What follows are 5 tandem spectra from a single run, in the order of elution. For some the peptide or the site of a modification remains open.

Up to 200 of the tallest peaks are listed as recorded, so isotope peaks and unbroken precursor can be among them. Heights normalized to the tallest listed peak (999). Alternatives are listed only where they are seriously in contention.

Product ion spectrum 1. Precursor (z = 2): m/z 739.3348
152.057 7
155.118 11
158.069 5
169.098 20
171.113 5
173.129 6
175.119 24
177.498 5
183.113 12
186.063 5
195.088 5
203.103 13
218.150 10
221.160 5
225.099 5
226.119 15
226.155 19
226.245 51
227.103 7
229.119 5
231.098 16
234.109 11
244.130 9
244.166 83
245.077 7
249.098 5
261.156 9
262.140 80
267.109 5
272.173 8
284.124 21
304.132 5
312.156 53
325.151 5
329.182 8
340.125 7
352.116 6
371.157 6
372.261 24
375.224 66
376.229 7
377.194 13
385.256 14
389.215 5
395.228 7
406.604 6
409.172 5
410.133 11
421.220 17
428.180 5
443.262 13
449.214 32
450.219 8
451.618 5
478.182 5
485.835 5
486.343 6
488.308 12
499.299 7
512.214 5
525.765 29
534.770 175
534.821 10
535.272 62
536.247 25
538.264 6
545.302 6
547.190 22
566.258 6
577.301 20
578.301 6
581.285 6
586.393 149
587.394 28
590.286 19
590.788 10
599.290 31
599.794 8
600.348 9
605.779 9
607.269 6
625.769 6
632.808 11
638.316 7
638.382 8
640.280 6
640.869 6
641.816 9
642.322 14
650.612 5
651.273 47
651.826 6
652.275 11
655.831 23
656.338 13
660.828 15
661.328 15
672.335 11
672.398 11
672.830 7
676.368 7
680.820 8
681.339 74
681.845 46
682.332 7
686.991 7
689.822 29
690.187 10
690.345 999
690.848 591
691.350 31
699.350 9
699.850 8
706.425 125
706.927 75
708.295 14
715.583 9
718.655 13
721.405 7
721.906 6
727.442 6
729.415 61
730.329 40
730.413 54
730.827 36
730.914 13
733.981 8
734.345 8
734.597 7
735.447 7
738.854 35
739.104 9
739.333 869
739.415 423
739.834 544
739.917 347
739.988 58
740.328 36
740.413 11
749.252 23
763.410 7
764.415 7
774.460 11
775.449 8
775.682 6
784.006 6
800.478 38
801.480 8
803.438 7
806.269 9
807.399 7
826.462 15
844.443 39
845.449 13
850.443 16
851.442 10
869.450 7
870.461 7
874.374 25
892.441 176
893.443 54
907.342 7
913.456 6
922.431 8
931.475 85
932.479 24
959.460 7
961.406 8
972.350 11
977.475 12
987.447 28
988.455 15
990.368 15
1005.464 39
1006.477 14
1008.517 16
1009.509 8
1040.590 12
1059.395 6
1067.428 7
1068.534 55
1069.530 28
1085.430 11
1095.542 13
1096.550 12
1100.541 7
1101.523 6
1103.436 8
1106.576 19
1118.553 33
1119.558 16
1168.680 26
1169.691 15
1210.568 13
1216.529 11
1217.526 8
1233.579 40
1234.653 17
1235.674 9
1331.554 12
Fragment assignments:
- b2-98, 183.113
- internal HS, 225.099
- internal LD, 229.119
- y2-18, 244.130
- internal EH-18, 249.098
- y2, 262.140
- internal EH, 267.109
- b3-98, 312.156
- internal HSD, 340.125
- y3, 375.224
- y3 isotope, 376.229
- b3, 410.133
- b4-98, 449.214
- b4-98 isotope, 450.219
- y4, 488.308
- y10-18^2+, 525.765
- y10^2+, 534.770
- y10^2+ isotope, 535.272
- b5-98, 536.247
- b4, 547.190
- y11-18^2+, 590.286
- y11-18^2+ isotope, 590.788
- y11^2+, 599.290
- y11^2+ isotope, 599.794
- b6-98, 651.273
- b6-98 isotope, 652.275
- y12^2+, 655.831
- y12^2+ isotope, 656.338
- y6, 672.398
- parent-98^2+, 690.345
- parent-98^2+ isotope, 690.848
- parent-98^2+ 2nd isotope, 691.350
- b7-98, 708.295
- y7, 729.415
- parent-18^2+, 730.329
- y7 isotope, 730.413
- parent-18^2+ isotope, 730.827
- parent^2+, 739.333
- parent^2+ isotope, 739.834
- b6, 749.252
- b7, 806.269
- y8, 844.443
- y8 isotope, 845.449
- y9-18, 913.456
- y9, 931.475
- y9 isotope, 932.479
- b9-18, 972.350
- b10-98, 1005.464
- y10, 1068.534
- y10 isotope, 1069.530
- b10-18, 1085.430
- b10, 1103.436
- b11-98, 1118.553
- b11-98 isotope, 1119.558
- b11, 1216.529
- b11 isotope, 1217.526
- b12-98, 1233.579
- b12, 1331.554
Putative peptide: S[Phospho]LEHSDGPSILDK
How sure: near certain
Close rivals: nothing close

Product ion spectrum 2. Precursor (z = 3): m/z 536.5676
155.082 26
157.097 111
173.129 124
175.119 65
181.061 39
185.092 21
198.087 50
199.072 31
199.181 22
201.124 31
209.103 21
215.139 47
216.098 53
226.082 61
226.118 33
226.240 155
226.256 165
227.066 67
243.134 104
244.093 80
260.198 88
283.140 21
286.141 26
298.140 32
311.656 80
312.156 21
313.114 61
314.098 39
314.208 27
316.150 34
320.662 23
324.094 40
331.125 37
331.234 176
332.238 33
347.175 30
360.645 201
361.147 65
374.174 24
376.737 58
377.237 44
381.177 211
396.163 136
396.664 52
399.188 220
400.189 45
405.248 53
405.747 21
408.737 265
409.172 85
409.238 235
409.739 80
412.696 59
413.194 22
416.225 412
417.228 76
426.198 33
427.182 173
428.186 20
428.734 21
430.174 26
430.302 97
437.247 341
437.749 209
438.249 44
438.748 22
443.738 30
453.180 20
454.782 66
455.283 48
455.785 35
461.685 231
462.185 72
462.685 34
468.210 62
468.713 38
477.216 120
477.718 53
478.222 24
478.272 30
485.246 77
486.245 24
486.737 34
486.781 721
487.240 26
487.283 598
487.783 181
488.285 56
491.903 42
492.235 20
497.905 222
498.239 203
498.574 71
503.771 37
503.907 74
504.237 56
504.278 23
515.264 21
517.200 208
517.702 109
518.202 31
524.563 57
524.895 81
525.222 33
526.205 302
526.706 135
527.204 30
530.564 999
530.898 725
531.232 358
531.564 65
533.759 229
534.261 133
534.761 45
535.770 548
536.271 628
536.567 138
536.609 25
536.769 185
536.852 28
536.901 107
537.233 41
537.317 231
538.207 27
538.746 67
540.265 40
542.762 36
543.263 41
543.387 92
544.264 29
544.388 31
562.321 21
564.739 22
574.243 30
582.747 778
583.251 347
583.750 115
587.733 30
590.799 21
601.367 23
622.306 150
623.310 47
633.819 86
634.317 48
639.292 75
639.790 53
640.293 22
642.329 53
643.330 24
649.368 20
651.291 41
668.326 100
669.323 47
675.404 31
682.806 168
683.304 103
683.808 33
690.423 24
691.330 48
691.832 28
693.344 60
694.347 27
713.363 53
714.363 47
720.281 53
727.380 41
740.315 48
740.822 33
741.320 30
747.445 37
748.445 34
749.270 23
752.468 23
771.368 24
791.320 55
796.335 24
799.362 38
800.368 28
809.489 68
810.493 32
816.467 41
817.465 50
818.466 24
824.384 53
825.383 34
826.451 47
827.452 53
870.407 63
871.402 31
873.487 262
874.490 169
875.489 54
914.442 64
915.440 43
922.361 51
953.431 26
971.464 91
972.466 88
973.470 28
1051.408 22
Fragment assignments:
- internal PG, 155.082
- internal SI-28, 173.129
- y1, 175.119
- internal SI, 201.124
- internal AH, 209.103
- internal LE-28, 215.139
- a2, 216.098
- b2-18, 226.082
- b2-17, 227.066
- internal LE, 243.134
- b2, 244.093
- internal DSI-18, 298.140
- y6-98^2+, 311.656
- y6-98^2+ isotope, 312.156
- b3-18, 313.114
- b3-17, 314.098
- internal SIL, 314.208
- internal DSI, 316.150
- b3, 331.125
- y7-98^2+, 347.175
- y6^2+, 360.645
- y6^2+ isotope, 361.147
- internal LEM, 374.174
- y7^2+, 396.163
- y7^2+ isotope, 396.664
- y8-98^2+, 412.696
- y8-98^2+ isotope, 413.194
- y4, 416.225
- y4 isotope, 417.228
- b4-18, 426.198
- b4-17, 427.182
- b4-17 isotope, 428.186
- y8^2+, 461.685
- y8^2+ isotope, 462.185
- y8^2+ 2nd isotope, 462.685
- y9-98^2+, 477.216
- y9-98^2+ isotope, 477.718
- y9-98^2+ 2nd isotope, 478.222
- y5-98, 485.246
- y5-98 isotope, 486.245
- parent-98^3+, 503.907
- parent-98^3+ isotope, 504.237
- y9-18^2+, 517.200
- y9-18^2+ isotope, 517.702
- y9-18^2+ 2nd isotope, 518.202
- y9^2+, 526.205
- y9^2+ isotope, 526.706
- y9^2+ 2nd isotope, 527.204
- parent-18^3+, 530.564
- parent-18^3+ isotope, 530.898
- parent-18^3+ 2nd isotope, 531.232
- parent-18^3+ 3rd isotope, 531.564
- y10-98^2+, 533.759
- y10-98^2+ isotope, 534.261
- y10-98^2+ 2nd isotope, 534.761
- parent^3+, 536.567
- b5-17, 540.265
- y10^2+, 582.747
- y10^2+ isotope, 583.251
- y10^2+ 2nd isotope, 583.750
- b10-18^2+, 587.733
- y6-98, 622.306
- y6-98 isotope, 623.310
- y12-98^2+, 633.819
- y12-98^2+ isotope, 634.317
- y11^2+, 639.292
- y11^2+ isotope, 639.790
- y11^2+ 2nd isotope, 640.293
- b6-18, 668.326
- y12^2+, 682.806
- y12^2+ isotope, 683.304
- y12^2+ 2nd isotope, 683.808
- y13-98^2+, 691.330
- y13-98^2+ isotope, 691.832
- y7-98, 693.344
- y7-98 isotope, 694.347
- y6, 720.281
- y13^2+, 740.315
- y13^2+ isotope, 740.822
- y13^2+ 2nd isotope, 741.320
- y7, 791.320
- b7-18, 799.362
- b7-18 isotope, 800.368
- y8-98, 824.384
- y8-98 isotope, 825.383
- b8-18, 870.407
- y8, 922.361
- y9-98, 953.431
- y9, 1051.408
Putative peptide: QDSILEMAHS[Phospho]PGSR
How sure: near certain
Close rivals: nothing close

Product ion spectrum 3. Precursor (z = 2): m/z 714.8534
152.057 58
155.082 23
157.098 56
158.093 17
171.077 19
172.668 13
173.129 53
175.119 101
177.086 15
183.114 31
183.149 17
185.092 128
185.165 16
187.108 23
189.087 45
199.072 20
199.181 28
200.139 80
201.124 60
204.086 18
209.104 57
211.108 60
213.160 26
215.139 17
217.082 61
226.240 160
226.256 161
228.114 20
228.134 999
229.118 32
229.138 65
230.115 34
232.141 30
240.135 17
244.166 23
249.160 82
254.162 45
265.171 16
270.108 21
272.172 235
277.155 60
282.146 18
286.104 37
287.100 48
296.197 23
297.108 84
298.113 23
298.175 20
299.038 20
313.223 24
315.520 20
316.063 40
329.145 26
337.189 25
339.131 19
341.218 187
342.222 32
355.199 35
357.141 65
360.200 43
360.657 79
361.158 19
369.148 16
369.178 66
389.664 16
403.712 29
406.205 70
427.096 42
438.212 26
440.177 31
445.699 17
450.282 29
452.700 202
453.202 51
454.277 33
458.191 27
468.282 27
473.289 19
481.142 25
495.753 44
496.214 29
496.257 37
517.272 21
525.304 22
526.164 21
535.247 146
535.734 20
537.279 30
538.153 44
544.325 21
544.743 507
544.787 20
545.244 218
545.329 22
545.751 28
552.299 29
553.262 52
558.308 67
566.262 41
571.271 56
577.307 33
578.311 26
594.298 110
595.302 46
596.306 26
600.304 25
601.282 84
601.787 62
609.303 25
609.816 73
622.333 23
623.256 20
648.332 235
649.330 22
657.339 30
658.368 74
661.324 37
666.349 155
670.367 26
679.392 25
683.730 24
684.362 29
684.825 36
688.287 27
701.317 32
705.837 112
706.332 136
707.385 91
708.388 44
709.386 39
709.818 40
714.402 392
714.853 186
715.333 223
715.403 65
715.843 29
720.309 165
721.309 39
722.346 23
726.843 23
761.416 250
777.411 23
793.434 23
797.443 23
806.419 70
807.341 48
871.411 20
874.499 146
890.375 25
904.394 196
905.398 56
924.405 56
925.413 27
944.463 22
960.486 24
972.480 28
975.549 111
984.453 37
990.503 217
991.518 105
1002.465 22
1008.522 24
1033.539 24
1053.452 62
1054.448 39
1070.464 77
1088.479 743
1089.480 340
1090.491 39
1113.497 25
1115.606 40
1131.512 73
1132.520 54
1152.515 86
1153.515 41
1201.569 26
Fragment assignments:
- internal PS-28, 157.098
- y1-17, 158.093
- y1, 175.119
- internal PS, 185.092
- a2, 200.139
- b2-17, 211.108
- b2, 228.134
- b2 isotope, 229.138
- y2-18, 254.162
- y2, 272.172
- internal PSP, 282.146
- internal IPS, 298.175
- a3, 313.223
- b3, 341.218
- b3 isotope, 342.222
- y6^2+, 360.657
- y6^2+ isotope, 361.158
- internal PSPS, 369.178
- y8-98^2+, 403.712
- y8^2+, 452.700
- y8^2+ isotope, 453.202
- y10-98^2+, 495.753
- y9^2+, 496.214
- y10-98^2+ isotope, 496.257
- b5, 525.304
- y10-18^2+, 535.734
- y10^2+, 544.743
- y10^2+ isotope, 545.244
- y10^2+ 2nd isotope, 545.751
- y11-98^2+, 552.299
- y11^2+, 601.282
- y11^2+ isotope, 601.787
- y6-98, 622.333
- y5, 623.256
- parent-18^2+, 705.837
- parent-17^2+, 706.332
- parent^2+, 714.853
- y6, 720.309
- y6 isotope, 721.309
- y8-98, 806.419
- y7, 807.341
- y8, 904.394
- y8 isotope, 905.398
- y10-98, 990.503
- y10-18, 1070.464
- y10, 1088.479
- y10 isotope, 1089.480
- y10 2nd isotope, 1090.491
- y11, 1201.569
Putative peptide: INIPSPSPPSS[Phospho]PR
How sure: likely
Close rivals: INIPSPSPPS[Phospho]SPR - long shot
Too few site-determining ions to place the modification firmly.

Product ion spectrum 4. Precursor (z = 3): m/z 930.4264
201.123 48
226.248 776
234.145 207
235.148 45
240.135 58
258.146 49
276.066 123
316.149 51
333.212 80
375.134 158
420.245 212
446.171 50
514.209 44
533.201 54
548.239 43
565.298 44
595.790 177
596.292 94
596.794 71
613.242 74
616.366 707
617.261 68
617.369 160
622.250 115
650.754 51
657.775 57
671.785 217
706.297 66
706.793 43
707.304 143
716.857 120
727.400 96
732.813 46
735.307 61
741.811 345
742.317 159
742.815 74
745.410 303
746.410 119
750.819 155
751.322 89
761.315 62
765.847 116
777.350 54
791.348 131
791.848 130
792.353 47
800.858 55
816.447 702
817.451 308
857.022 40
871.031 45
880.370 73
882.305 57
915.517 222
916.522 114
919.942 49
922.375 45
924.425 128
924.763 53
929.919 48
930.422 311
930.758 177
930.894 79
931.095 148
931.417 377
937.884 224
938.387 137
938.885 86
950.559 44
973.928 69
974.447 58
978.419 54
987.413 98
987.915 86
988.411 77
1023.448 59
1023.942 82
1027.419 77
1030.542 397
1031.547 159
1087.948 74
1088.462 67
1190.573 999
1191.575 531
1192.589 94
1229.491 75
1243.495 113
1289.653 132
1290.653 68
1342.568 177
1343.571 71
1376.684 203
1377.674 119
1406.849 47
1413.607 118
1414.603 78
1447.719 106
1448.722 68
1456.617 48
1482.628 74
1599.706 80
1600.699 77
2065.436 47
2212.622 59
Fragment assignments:
- y2, 234.145
- y2 isotope, 235.148
- internal VAS-18, 240.135
- internal VAS, 258.146
- internal C[Carbamidomethyl]D, 276.066
- internal SEV, 316.149
- y3, 333.212
- internal VC[Carbamidomethyl]D, 375.134
- y4, 420.245
- internal C[Carbamidomethyl]DVA, 446.171
- b9^2+, 514.209
- b5, 548.239
- y11^2+, 595.790
- y11^2+ isotope, 596.292
- y11^2+ 2nd isotope, 596.794
- b11-18^2+, 613.242
- y6, 616.366
- b6-98, 617.261
- y6 isotope, 617.369
- b11^2+, 622.250
- b12^2+, 671.785
- b13^2+, 707.304
- y7-18, 727.400
- b14-18^2+, 741.811
- b14-18^2+ isotope, 742.317
- b14-18^2+ 2nd isotope, 742.815
- y7, 745.410
- y7 isotope, 746.410
- b14^2+, 750.819
- b14^2+ isotope, 751.322
- b15-18^2+, 791.348
- b15-18^2+ isotope, 791.848
- b15-18^2+ 2nd isotope, 792.353
- y8, 816.447
- y8 isotope, 817.451
- b16^2+, 880.370
- y9, 915.517
- y9 isotope, 916.522
- parent-18^3+, 924.425
- parent-18^3+ isotope, 924.763
- parent^3+, 930.422
- parent^3+ isotope, 930.758
- parent^3+ 2nd isotope, 931.095
- b17^2+, 937.884
- b17^2+ isotope, 938.387
- b17^2+ 2nd isotope, 938.885
- b18-18^2+, 978.419
- b18^2+, 987.413
- b18^2+ isotope, 987.915
- b18^2+ 2nd isotope, 988.411
- b9, 1027.419
- y10, 1030.542
- y10 isotope, 1031.547
- y11, 1190.573
- y11 isotope, 1191.575
- b11, 1243.495
- y12, 1289.653
- y12 isotope, 1290.653
- b12, 1342.568
- b12 isotope, 1343.571
- y13, 1376.684
- b13, 1413.607
- b13 isotope, 1414.603
- y14, 1447.719
- y14 isotope, 1448.722
- b14-18, 1482.628
- b15, 1599.706
- b15 isotope, 1600.699
Putative peptide: IASEM[Oxidation]S[Phospho]PSKSEVASVC[Carbamidomethyl]DVAEPVSVSK
How sure: very likely
Close rivals: IASEM[Oxidation]SPS[Phospho]KSEVASVC[Carbamidomethyl]DVAEPVSVSK - long shot
Too few site-determining ions to place the modification firmly.

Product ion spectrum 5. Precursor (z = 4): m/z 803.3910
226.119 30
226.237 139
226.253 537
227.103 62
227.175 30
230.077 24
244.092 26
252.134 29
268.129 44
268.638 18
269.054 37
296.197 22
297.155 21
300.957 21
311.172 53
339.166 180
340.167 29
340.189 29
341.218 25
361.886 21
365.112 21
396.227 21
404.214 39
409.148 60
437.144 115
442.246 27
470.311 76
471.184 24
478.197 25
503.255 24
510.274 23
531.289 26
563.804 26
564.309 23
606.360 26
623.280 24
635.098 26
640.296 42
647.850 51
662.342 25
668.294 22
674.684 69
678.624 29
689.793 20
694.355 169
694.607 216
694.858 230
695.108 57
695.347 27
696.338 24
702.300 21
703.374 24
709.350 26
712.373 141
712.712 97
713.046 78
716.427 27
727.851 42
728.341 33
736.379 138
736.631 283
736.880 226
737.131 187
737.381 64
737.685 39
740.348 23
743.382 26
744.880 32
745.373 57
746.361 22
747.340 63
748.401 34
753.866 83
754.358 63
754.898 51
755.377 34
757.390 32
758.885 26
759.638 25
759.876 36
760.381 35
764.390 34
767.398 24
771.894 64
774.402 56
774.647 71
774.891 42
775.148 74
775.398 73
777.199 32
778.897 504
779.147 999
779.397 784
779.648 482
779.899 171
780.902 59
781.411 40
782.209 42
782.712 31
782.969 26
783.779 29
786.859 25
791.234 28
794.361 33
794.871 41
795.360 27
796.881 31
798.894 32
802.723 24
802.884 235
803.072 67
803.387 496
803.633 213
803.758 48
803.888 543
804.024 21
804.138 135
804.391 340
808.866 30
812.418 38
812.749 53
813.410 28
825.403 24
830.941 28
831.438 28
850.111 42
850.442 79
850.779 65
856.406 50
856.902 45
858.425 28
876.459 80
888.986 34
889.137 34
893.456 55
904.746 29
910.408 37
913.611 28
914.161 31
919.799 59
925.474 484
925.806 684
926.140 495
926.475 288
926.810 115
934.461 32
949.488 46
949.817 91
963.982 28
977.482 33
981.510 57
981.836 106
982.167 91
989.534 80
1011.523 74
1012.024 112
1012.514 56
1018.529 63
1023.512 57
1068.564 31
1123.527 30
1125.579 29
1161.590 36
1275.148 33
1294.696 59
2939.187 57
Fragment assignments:
- b3-98, 268.129
- b2, 269.054
- internal VPV, 296.197
- b4-98, 339.166
- b4-98 isotope, 340.167
- internal PEL, 340.189
- a4, 409.148
- b4, 437.144
- y4, 470.311
- y9^2+, 563.804
- y9^2+ isotope, 564.309
- internal PELNAD, 640.296
- y11^2+, 647.850
- y17^3+, 674.684
- y12-18^2+, 703.374
- y12^2+, 712.373
- y26^4+, 736.379
- y26^4+ isotope, 736.631
- y26^4+ 2nd isotope, 736.880
- y26^4+ 3rd isotope, 737.131
- y6, 748.401
- y13-18^2+, 771.894
- y20^3+, 774.402
- parent-98^4+, 778.897
- parent-98^4+ isotope, 779.147
- parent-98^4+ 2nd isotope, 779.397
- parent-98^4+ 3rd isotope, 779.648
- parent-18^4+, 798.894
- parent^4+, 803.387
- parent^4+ isotope, 803.633
- parent^4+ 2nd isotope, 803.888
- parent^4+ 3rd isotope, 804.138
- y21^3+, 812.418
- y21^3+ isotope, 812.749
- y22^3+, 850.111
- y22^3+ isotope, 850.442
- y22^3+ 2nd isotope, 850.779
- y7, 876.459
- y24^3+, 925.474
- y24^3+ isotope, 925.806
- y24^3+ 2nd isotope, 926.140
- y24^3+ 3rd isotope, 926.475
- y26^3+, 981.510
- y26^3+ isotope, 981.836
- y26^3+ 2nd isotope, 982.167
- y17^2+, 1011.523
- y17^2+ isotope, 1012.024
- y19^2+, 1125.579
- y11, 1294.696
Putative peptide: ST[Phospho]PAPELNADLPQHVHEPAHIQYDVPVR
How sure: toss-up
Close rivals: S[Phospho]TPAPELNADLPQHVHEPAHIQYDVPVR - toss-up
Too few site-determining ions to place the modification firmly.

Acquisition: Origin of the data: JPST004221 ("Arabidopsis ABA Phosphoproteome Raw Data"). Biological source: Arabidopsis thaliana. Phosphopeptides enriched by HAMMOC (hydroxy acid-modified metal oxide chromatography); label-free quantification by data-dependent acquisition on a Q Exactive. Experimental condition: strain: Col-0; genotype: wild type; material: shoot; treatment: abscisic acid (ABA); dose: 50 µM; time: 90 min; extract: phosphopeptide enrichment (HAMMOC). The protein sample was treated with trypsin for digestion. The spectra come from Q Exactive, and fragmentation was by HCD.